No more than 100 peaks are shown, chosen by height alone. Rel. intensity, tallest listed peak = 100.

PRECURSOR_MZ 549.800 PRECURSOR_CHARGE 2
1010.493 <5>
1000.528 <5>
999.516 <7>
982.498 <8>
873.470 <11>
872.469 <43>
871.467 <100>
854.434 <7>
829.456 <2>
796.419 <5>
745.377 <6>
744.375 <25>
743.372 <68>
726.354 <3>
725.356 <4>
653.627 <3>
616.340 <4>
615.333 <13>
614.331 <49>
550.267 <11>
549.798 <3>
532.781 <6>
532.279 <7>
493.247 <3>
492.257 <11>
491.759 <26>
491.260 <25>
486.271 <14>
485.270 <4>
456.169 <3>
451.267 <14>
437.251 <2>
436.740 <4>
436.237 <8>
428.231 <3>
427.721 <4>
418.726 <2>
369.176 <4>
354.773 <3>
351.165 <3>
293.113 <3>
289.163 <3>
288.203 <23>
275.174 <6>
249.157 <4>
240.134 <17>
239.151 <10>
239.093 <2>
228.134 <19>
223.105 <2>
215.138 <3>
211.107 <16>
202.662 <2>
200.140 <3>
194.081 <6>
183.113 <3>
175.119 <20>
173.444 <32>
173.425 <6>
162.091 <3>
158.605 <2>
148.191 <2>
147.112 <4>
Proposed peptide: VQKEYYLR
Est. probability: 99%
Source protein: Lon protease (lon, Q180E4); Location: 230-237; Protein's organism: Clostridioides difficile; Neutral mass: 1097.585 Da
Peak annotations: 175.119 y1, 200.140 a2, 211.107 b2-NH3, 228.134 b2, 288.203 y2, 293.113 int(EY), 427.721 y6-NH3 2+, 436.237 y6 2+, 436.740 y6 2+ isotope, 451.267 y3, 485.270 b4, 491.260 y7-H2O 2+, 491.759 y7-H2O 2+ isotope, 492.257 y7-H2O 2+ 2nd isotope, 549.798 prec 2+, 614.331 y4, 615.333 y4 isotope, 616.340 y4 2nd isotope, 725.356 y5-H2O, 726.354 y5-H2O isotope, 743.372 y5, 744.375 y5 isotope, 745.377 y5 2nd isotope, 854.434 y6-NH3, 871.467 y6, 872.469 y6 isotope, 873.470 y6 2nd isotope, 982.498 y7-NH3, 999.516 y7, 1000.528 y7 isotope

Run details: This sample is of Clostridioides difficile 630 origin. Peptides were generated by digestion with trypsin. MS instrument: Orbitrap Fusion | fragmentation: HCD.